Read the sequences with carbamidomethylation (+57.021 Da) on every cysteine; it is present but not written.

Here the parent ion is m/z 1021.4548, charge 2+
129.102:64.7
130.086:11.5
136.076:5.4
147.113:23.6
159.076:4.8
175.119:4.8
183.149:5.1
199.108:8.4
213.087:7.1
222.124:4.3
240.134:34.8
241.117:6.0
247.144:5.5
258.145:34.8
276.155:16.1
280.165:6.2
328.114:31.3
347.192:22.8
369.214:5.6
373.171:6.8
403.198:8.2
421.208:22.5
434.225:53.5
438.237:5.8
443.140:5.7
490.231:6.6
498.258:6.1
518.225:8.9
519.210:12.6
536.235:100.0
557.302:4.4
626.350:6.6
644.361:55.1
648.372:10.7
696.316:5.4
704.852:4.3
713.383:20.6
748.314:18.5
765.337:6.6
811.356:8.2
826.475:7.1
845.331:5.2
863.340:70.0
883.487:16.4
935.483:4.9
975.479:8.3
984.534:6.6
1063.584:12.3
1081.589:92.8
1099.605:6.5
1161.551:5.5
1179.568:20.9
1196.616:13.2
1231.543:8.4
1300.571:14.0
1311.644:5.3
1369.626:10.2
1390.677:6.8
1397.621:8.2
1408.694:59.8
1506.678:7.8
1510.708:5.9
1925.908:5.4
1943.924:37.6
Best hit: KEYDPDDPTGIS[Phospho]PISAEK
How sure: 0.99
Mods: phosphorylation on S12
Chemical formula: C85H133N20O36P
Calculated mass: 2040.8929 Da
Intensity explained: 85%
Bond coverage: 11 of 17
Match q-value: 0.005
Neutral mass: 2040.895 Da
Peaks accounted for: 129.102 [y1-H2O] | 130.086 [y1-NH3] | 136.076 [Y immonium] | 147.113 [y1] | 159.076 [internal TG] | 199.108 [internal PT] | 213.087 [internal DP] | 240.134 [b2-H2O] | 241.117 [b2-NH3] | 258.145 [b2] | 276.155 [y2] | 328.114 [internal DPD] | 347.192 [y3] | 369.214 [internal PTGI] | 403.198 [b3-H2O] | 421.208 [b3] | 434.225 [y4] | 443.140 [internal DPDD] | 498.258 [internal PISAE] | 518.225 [b4-H2O] | 519.210 [b4-NH3] | 536.235 [b4] | 626.350 [y6-H2O] | 644.361 [y6] | 704.852 [y14-H3PO4++] | 713.383 [y7-H3PO4] | 748.314 [b6] | 811.356 [y7] | 826.475 [y8-H3PO4] | 845.331 [b7-H2O] | 863.340 [b7] | 883.487 [y9-H3PO4] | 984.534 [y10-H3PO4] | 1081.589 [y11-H3PO4] | 1161.551 [y11-H2O] | 1179.568 [y11] | 1196.616 [y12-H3PO4] | 1231.543 [b11] | 1300.571 [b12-H3PO4] | 1311.644 [y13-H3PO4] | 1397.621 [b13-H3PO4] | 1408.694 [y14-H3PO4] | 1506.678 [y14] | 1510.708 [b14-H3PO4]

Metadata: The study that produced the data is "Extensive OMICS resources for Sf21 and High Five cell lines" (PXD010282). Species in the dataset: Spodoptera frugiperda and Trichoplusia ni. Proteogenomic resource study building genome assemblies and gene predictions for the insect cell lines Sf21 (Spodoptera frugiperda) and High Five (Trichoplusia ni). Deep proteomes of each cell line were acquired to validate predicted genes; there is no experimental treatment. Sample details: strain: Sf21; material: cells; extract: tryptic peptides, high pH reversed-phase prefractionated; method: MaxQuant Andromeda peak list, HCD FTMS. The protease used was trypsin. Fragments with a clear isotope pattern were recalculated as singly charged ions.